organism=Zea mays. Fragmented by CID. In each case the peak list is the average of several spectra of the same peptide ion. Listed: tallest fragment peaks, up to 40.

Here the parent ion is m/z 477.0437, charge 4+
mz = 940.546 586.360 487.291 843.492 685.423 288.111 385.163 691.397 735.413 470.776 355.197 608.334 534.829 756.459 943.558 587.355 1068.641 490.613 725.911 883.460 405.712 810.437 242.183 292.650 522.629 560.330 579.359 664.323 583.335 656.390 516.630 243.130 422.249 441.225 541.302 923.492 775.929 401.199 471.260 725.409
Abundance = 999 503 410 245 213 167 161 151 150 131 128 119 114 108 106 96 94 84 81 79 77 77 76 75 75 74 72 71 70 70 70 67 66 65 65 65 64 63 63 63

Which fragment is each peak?
internal LK 242.183
internal EL 243.130
internal SAE 288.111
internal PSAV 355.197
internal PSAE 385.163
internal SAEL 401.199
y8^2 422.249
y9^2 470.776
y4 487.291
y15^3 522.629
y10^2 534.829
y16^3 560.330
y5 586.360
y5+i 587.355
y6 685.423
y13^2 691.397
y14-H2O^2 725.911
y7 756.459
y8 843.492
y9 940.546
y10 1068.641

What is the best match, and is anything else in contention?
LLLPSAELKPSAVVSKPR (99%)

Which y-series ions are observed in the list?
y4, y5, y6, y7, y8, y9, y10, y13, y15 and y16.